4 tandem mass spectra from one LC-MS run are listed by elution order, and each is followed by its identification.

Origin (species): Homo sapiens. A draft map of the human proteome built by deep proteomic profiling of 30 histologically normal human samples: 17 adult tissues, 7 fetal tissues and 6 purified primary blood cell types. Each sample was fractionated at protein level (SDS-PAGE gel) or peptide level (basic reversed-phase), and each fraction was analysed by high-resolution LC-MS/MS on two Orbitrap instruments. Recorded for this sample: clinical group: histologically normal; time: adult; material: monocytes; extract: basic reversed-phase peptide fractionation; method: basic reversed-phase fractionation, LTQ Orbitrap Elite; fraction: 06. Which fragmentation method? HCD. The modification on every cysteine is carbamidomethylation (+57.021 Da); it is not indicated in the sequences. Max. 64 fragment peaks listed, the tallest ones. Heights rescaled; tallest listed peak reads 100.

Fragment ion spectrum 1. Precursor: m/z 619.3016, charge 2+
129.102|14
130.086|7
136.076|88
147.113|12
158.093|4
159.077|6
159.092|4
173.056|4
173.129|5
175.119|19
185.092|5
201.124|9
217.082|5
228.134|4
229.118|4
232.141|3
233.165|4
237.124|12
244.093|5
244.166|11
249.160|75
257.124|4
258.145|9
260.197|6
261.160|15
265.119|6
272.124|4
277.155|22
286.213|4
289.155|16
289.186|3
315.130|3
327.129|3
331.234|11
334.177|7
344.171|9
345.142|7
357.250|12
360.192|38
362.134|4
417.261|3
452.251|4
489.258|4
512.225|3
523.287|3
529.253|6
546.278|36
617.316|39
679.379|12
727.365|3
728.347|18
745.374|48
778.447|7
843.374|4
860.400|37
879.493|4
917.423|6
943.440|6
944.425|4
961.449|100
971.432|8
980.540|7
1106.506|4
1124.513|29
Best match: IYTDQAGQWR
Estimated probability: 99%
Peak assignments:
| m/z | ion |
|---|---|
| 136.076 | imm(Y) |
| 158.093 | y1-NH3 |
| 159.092 | imm(W) |
| 175.119 | y1 |
| 217.082 | internal TD |
| 237.124 | internal YT-CO |
| 244.093 | internal DQ |
| 249.160 | a2 |
| 257.124 | internal QAG |
| 265.119 | internal YT |
| 277.155 | b2 |
| 315.130 | internal DQA |
| 327.129 | internal TDQ-H2O |
| 344.171 | y2-NH3 |
| 345.142 | internal TDQ |
| 360.192 | b3-H2O |
| 489.258 | y3 |
| 529.253 | y4-NH3 |
| 546.278 | y4 |
| 617.316 | y5 |
| 728.347 | y6-NH3 |
| 745.374 | y6 |
| 843.374 | y7-NH3 |
| 860.400 | y7 |
| 943.440 | y8-H2O |
| 944.425 | y8-NH3 |
| 961.449 | y8 |
| 1106.506 | y9-H2O |
| 1124.513 | y9 |

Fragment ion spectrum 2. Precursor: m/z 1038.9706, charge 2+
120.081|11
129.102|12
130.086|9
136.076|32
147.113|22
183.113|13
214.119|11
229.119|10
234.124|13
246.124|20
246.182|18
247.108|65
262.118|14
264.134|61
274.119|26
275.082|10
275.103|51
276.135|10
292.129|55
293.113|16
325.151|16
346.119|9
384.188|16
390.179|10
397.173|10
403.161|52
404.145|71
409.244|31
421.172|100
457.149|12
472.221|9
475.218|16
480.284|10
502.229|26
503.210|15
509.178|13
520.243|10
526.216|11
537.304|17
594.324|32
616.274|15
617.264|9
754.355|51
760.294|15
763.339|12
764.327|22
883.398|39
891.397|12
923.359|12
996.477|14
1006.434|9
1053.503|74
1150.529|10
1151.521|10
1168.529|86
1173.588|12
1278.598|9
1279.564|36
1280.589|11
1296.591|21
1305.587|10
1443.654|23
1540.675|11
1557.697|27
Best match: QYEVNFQN(+0.98)GIECGGAYVK
Estimated probability: 99%
Peak assignments:
| m/z | ion |
|---|---|
| 120.081 | imm(F) |
| 129.102 | y1-H2O |
| 130.086 | y1-NH3 |
| 136.076 | imm(Y) |
| 147.113 | y1 |
| 214.119 | internal VN |
| 229.119 | internal EV |
| 234.124 | internal NF-CO |
| 246.182 | y2 |
| 262.118 | internal NF |
| 264.134 | a2 |
| 274.119 | b2-H2O |
| 275.082 | internal CGG |
| 275.103 | b2-NH3 |
| 276.135 | internal FQ |
| 292.129 | b2 |
| 293.113 | internal YE |
| 346.119 | internal CGGA |
| 390.179 | internal NFQ |
| 403.161 | b3-H2O |
| 404.145 | b3-NH3 |
| 409.244 | y3 |
| 421.172 | b3 |
| 480.284 | y4 |
| 502.229 | b4-H2O |
| 503.210 | b4-NH3 |
| 520.243 | b4 |
| 537.304 | y5 |
| 594.324 | y6 |
| 616.274 | b5-H2O |
| 754.355 | y7 |
| 763.339 | b6-H2O |
| 764.327 | b6-NH3 |
| 883.398 | y8 |
| 891.397 | b7-H2O |
| 996.477 | y9 |
| 1006.434 | b8-H2O |
| 1053.503 | y10 |
| 1150.529 | y11-H2O |
| 1168.529 | y11 |
| 1279.564 | y12-NH3 |
| 1296.591 | y12 |
| 1443.654 | y13 |
| 1540.675 | y14-NH3 |
| 1557.697 | y14 |

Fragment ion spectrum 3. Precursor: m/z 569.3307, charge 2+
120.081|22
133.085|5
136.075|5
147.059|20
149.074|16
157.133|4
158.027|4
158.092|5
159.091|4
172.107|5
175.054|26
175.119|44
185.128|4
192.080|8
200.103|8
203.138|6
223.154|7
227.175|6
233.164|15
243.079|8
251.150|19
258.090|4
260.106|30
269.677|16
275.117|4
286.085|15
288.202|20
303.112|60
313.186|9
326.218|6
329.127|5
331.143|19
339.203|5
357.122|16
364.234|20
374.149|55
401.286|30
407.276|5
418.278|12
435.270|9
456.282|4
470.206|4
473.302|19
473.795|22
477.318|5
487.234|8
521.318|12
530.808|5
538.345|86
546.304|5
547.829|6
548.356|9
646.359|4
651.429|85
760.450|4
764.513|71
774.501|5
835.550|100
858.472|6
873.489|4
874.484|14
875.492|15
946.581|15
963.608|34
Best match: (+43.01)-MQALLHIIR
Estimated probability: 99%
Peak assignments:
| m/z | ion |
|---|---|
| 147.059 | a1 |
| 157.133 | internal AL-CO |
| 158.092 | y1-NH3 |
| 172.107 | internal QA-CO |
| 175.054 | b1 |
| 175.119 | y1 |
| 185.128 | internal AL |
| 200.103 | internal QA |
| 223.154 | internal LH-CO |
| 227.175 | internal LL |
| 251.150 | internal LH |
| 269.677 | y4++ |
| 275.117 | a2 |
| 286.085 | b2-NH3 |
| 288.202 | y2 |
| 303.112 | b2 |
| 313.186 | internal QAL |
| 326.218 | y5++ |
| 357.122 | b3-NH3 |
| 364.234 | internal LLH |
| 374.149 | b3 |
| 401.286 | y3 |
| 418.278 | y7++ |
| 435.270 | internal ALLH |
| 470.206 | b4-NH3 |
| 473.795 | y8-NH3++ |
| 477.318 | internal LLHI |
| 487.234 | b4 |
| 521.318 | y4-NH3 |
| 538.345 | y4 |
| 651.429 | y5 |
| 764.513 | y6 |
| 835.550 | y7 |
| 946.581 | y8-NH3 |
| 963.608 | y8 |

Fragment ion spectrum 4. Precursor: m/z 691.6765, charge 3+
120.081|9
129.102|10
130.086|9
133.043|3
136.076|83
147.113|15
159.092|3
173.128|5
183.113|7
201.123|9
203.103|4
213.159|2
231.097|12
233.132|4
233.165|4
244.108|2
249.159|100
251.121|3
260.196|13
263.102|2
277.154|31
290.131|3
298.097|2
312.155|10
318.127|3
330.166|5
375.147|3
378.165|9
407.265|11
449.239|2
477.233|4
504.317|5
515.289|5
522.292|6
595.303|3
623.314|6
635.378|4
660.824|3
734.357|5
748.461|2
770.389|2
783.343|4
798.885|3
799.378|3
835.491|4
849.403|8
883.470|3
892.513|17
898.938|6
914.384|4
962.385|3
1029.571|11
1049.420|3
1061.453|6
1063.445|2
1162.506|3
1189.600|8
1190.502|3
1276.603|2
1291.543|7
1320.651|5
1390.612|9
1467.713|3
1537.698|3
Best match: YIVTEFMCHGSLLDFLK
Estimated probability: 99%
Peak assignments:
| m/z | ion |
|---|---|
| 120.081 | imm(F) |
| 129.102 | y1-H2O |
| 130.086 | y1-NH3 |
| 133.043 | imm(C(cam)) |
| 136.076 | imm(Y) |
| 147.113 | y1 |
| 173.128 | internal VT-CO |
| 183.113 | internal VT-H2O |
| 201.123 | internal VT |
| 203.103 | internal TE-CO |
| 213.159 | internal IV |
| 231.097 | internal TE |
| 249.159 | a2 |
| 260.196 | y2 |
| 263.102 | internal DF |
| 277.154 | b2 |
| 298.097 | internal CH |
| 312.155 | internal VTE-H2O |
| 330.166 | internal VTE |
| 378.165 | internal TEF |
| 407.265 | y3 |
| 477.233 | internal VTEF |
| 515.289 | y9++ |
| 522.292 | y4 |
| 595.303 | y10++ |
| 635.378 | y5 |
| 660.824 | y11++ |
| 734.357 | y12++ |
| 748.461 | y6 |
| 798.885 | y13++ |
| 835.491 | y7 |
| 849.403 | y14++ |
| 892.513 | y8 |
| 898.938 | y15++ |
| 1029.571 | y9 |
| 1189.600 | y10 |
| 1320.651 | y11 |
| 1467.713 | y12 |